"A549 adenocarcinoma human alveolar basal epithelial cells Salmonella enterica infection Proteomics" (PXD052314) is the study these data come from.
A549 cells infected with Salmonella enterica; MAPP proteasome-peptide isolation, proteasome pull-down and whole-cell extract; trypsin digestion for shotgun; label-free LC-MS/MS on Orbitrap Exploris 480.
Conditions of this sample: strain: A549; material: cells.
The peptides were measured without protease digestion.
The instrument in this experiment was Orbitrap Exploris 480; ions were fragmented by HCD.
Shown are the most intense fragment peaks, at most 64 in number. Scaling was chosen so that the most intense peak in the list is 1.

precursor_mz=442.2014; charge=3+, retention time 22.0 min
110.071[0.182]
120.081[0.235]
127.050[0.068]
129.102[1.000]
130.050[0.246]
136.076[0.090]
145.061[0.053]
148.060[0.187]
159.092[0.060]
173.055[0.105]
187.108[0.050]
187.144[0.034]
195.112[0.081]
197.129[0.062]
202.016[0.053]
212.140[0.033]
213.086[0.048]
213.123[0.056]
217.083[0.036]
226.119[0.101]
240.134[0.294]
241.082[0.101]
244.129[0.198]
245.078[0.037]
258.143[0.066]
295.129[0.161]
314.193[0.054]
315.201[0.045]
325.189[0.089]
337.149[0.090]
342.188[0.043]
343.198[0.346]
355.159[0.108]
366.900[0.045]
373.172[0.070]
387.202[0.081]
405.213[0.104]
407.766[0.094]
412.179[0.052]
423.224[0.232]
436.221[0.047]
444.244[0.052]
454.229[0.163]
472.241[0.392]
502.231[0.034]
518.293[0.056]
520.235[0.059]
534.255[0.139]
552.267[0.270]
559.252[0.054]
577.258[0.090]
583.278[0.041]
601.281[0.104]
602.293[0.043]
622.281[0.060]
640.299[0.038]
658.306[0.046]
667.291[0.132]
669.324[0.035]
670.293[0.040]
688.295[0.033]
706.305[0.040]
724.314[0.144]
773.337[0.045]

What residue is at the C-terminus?
Residue: glutamate (E).

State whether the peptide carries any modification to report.
No, none.

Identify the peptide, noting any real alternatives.
- KDVEEGDEKFE (confidence 0.99)

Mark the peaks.
- imm F, 120.081
- y(1)-H2O, 130.050
- int(GD-CO), 145.061
- y(1), 148.060
- int(GD), 173.055
- int(DE-CO), 217.083
- b(2)-H2O, 226.119
- int(EK-H2O), 240.134
- b(2), 244.129
- int(DE), 245.078
- int(EK), 258.143
- y(2), 295.129
- a(3), 315.201
- b(3)-H2O, 325.189
- b(3), 343.198
- int(DEK-H2O), 355.159
- int(DEK), 373.172
- y(3)-H2O, 405.213
- y(3), 423.224
- a(4), 444.244
- b(4)-H2O, 454.229
- b(4), 472.241
- y(4)-H2O, 534.255
- y(4), 552.267
- b(5)-H2O, 583.278
- b(5), 601.281
- b(6)-H2O, 640.299
- b(6), 658.306
- y(5), 667.291
- y(6)-H2O, 706.305
- y(6), 724.314
- b(7), 773.337

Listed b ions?
b2, b3, b4, b5, b6 and b7.

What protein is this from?
Ribosome maturation protein SBDS (SBDS, Q9Y3A5, Homo sapiens), residues 240 to 250.